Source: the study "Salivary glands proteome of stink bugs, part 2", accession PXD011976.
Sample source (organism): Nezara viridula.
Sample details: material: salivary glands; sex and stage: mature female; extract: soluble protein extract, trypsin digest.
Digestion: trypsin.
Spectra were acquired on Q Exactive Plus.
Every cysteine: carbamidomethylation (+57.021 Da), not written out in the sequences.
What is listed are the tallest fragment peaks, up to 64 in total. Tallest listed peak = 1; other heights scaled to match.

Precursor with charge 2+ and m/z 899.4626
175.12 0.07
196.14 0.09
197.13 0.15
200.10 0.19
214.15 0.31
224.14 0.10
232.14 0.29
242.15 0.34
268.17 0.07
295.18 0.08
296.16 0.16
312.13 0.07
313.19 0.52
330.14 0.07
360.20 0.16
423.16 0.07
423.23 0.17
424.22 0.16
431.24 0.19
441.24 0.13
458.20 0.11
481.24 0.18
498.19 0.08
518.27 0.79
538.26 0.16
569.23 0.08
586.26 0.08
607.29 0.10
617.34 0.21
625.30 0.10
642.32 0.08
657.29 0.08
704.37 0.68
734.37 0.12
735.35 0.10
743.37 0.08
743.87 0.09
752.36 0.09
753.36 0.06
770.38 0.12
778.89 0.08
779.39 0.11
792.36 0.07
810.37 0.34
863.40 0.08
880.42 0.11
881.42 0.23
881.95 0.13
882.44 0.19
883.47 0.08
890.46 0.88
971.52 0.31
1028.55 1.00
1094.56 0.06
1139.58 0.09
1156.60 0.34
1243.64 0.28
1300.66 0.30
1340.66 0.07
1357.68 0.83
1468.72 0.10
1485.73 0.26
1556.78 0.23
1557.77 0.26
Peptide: QLAQGGSQGAPVSVSAQGR
Conf.: 99%
Molecular formula: C73H124N26O27
Calculated mass: 1796.9129 Da
Precursor error: -1.3 ppm
Matched intensity: 87%
Stretches of unproven order: Q1-L2, A10-V12
Peak annotations: y1 at 175.12; int PV at 197.13; int AQ at 200.10; a2 at 214.15; b2-H2O at 224.14; y2 at 232.14; b2 at 242.15; int APV at 268.17; b3-H2O at 295.18; b3-NH3 at 296.16; b3 at 313.19; int QGGS at 330.14; y3 at 360.20; b4-H2O at 423.23; b4-NH3 at 424.22; y4 at 431.24; b4 at 441.24; b5-NH3 at 481.24; y5 at 518.27; b6-NH3 at 538.26; y6 at 617.34; b7 at 642.32; y7 at 704.37; y16-H2O++ at 734.37; y16++ at 743.37; y16++ M+1 at 743.87; b8-H2O at 752.36; b8 at 770.38; y17++ at 778.89; y17++ M+1 at 779.39; b9-NH3 at 810.37; b10-H2O at 880.42; y9-NH3 at 883.47; parent-H2O++ at 890.46; y10 at 971.52; y11 at 1028.55; b12 at 1094.56; y12-NH3 at 1139.58; y12 at 1156.60; y13 at 1243.64; y14 at 1300.66; y15-NH3 at 1340.66; y15 at 1357.68; y16-NH3 at 1468.72; y16 at 1485.73; y17 at 1556.78; y17 M+1 at 1557.77